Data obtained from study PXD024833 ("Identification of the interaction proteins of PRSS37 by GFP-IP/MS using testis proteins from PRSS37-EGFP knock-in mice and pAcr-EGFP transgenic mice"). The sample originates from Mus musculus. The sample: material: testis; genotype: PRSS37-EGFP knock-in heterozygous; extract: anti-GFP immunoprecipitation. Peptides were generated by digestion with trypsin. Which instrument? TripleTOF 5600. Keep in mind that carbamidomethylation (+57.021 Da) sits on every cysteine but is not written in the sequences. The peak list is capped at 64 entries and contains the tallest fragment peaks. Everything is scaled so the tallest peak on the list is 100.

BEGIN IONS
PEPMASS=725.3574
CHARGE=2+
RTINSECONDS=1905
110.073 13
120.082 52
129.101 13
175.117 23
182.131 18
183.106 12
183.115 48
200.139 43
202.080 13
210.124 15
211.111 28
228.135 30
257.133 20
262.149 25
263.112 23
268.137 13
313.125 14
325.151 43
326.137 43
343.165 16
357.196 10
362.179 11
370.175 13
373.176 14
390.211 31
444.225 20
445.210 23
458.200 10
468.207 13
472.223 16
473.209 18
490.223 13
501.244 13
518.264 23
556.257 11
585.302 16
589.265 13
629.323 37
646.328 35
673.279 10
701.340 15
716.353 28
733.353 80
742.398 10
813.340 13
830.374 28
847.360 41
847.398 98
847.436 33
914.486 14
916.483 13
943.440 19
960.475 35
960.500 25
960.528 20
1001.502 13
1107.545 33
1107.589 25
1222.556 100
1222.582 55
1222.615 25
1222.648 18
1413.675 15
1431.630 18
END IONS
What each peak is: 120.082 is Imm-F, 175.117 is y1, 200.139 is a2, 202.080 is internal NS, 210.124 is b2-H2O, 211.111 is b2-NH3, 228.135 is b2, 262.149 is y2, 325.151 is b3-H2O, 326.137 is b3-NH3, 343.165 is b3, 373.176 is y3-NH3, 390.211 is y3, 458.200 is internal NSQQ, 472.223 is b4-H2O, 473.209 is b4-NH3, 490.223 is b4, 501.244 is y4-NH3, 518.264 is y4, 585.302 is b5-H2O, 646.328 is y5, 716.353 is parent-H2O++, 733.353 is y6, 830.374 is y7-NH3, 847.398 is y7, 943.440 is y8-NH3, 960.475 is y8, 1107.545 is y9, 1222.582 is y10
First choice: QVDFLNSQQQSR
Conf.: confident
Precursor mass error: -0.4 ppm; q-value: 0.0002; Residues the ladder does not order: Q1-V2